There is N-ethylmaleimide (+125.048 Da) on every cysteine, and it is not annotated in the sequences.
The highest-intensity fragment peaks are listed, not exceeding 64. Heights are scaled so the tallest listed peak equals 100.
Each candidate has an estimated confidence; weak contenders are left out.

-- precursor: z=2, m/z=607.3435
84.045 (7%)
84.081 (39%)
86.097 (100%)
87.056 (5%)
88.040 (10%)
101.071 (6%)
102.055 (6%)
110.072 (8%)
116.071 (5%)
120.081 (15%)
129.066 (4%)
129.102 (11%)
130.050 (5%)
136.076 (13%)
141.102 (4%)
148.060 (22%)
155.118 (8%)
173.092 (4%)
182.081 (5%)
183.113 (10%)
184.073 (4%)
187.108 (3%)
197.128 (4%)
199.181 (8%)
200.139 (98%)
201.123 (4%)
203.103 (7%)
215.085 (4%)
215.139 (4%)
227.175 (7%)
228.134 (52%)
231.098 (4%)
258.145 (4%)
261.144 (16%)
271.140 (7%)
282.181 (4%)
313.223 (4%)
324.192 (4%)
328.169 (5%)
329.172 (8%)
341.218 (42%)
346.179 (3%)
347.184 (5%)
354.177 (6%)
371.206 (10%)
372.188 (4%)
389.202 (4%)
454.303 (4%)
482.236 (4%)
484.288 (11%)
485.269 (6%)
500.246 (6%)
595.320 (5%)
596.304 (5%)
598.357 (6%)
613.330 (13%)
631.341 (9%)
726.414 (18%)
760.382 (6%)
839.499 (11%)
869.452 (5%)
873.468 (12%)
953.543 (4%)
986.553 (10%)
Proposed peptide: NLLLEK(gg)QIE, 99%
Elemental formula: C53H92N14O18
Precursor error: +0.9 ppm
Matched intensity: 67%
Fragment ions: 148.060 -> y1 +E, 261.144 -> y2 +I, 389.202 -> y3 +Q, 631.341 -> y4 +K(gg), 760.382 -> y5 +E, 873.468 -> y6 +L, 986.553 -> y7 +L, 228.134 -> b2 +NL, 341.218 -> b3 +L, 454.303 -> b4 +L, 953.543 -> b7 +EK(gg)Q, 130.050 -> y1-H2O, 613.330 -> y4-H2O, 485.269 -> y7-NH3^2+, 324.192 -> b3-NH3, 87.056 -> a1, 200.139 -> a2, 313.223 -> a3, 199.181 -> internal-LL-CO, 227.175 -> internal-LL, 354.177 -> internal-EK(gg)-H2O, 371.206 -> internal-K(gg)Q, 372.188 -> internal-EK(gg), 482.236 -> internal-EK(gg)Q-H2O, 484.288 -> internal-K(gg)QI, 500.246 -> internal-EK(gg)Q, 598.357 -> internal-LLEK(gg), 84.045 -> imm(E-H2O), 86.097 -> imm(L/I), 101.071 -> imm(Q), 102.055 -> imm(E)

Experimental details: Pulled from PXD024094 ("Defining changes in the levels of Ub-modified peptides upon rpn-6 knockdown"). Origin (species): Caenorhabditis elegans. Worms lysed in urea, trypsin digested, diGly (K-ε-GG) antibody enrichment of Ub-peptides, C18 StageTip cleanup, label-free LC-MS/MS on Q Exactive Plus. The sample: material: whole worms; genotype: wild type; time: day 5 of adulthood; extract: diGly (K-ε-GG) peptide enrichment; treatment: rpn-6 RNAi. Proteolysis: trypsin. Note that fragmentation was by HCD.